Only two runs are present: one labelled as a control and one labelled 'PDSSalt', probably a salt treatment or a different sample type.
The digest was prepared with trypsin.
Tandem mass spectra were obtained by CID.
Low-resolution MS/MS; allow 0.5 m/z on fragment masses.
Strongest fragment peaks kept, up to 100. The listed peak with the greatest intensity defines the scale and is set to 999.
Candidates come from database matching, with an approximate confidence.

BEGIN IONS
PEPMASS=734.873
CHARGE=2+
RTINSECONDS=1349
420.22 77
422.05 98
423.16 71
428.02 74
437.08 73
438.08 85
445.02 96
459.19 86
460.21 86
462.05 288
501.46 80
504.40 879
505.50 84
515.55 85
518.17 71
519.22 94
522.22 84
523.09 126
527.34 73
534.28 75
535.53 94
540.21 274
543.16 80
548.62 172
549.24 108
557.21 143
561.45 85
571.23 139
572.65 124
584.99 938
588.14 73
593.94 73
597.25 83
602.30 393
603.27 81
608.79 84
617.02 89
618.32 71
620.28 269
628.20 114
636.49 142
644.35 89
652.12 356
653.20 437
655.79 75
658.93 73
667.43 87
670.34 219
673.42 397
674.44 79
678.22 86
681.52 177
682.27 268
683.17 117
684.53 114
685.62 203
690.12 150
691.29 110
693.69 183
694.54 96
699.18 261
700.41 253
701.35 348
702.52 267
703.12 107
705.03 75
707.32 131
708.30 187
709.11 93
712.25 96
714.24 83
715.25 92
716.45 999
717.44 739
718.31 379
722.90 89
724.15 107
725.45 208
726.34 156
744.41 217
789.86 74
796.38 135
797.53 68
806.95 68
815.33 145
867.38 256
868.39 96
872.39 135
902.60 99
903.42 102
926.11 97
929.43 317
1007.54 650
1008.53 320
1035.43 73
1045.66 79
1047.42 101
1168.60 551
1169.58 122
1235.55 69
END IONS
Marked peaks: 584.99 y14++ | 1168.60 y14 | 673.42 y7 | 602.30 y6 | 929.43 y11 | 540.21 b7 | 620.28 y15++ | 867.38 b12 | 744.41 y8 | 725.45 b10 | 815.33 y9 | 796.38 b11 | 872.39 y10 | 707.32 b10-H2O | 1169.58 y14 isotope | 868.39 b12 isotope | 522.22 b7-H2O | 597.25 b8 | 603.27 y6 isotope | 674.44 y7 isotope | 655.79 y16++ | 527.34 y13-H2O++ | 1035.43 b14 | 1235.55 b16
Putative peptide: SAAAPAAGGAAAPAAESK
Match confidence: very strong
Competing matches: nothing close
Mods: none; Monoisotopic mass: 1467.7318 Da; Bonds covered: 11 of 17; Precursor neutral mass: 1467.731 Da; Peptide ends: one end was not made by the enzyme; Stretches of unproven order: S1-A2, P5-A7, P13-A14, A15-E16, S17-K18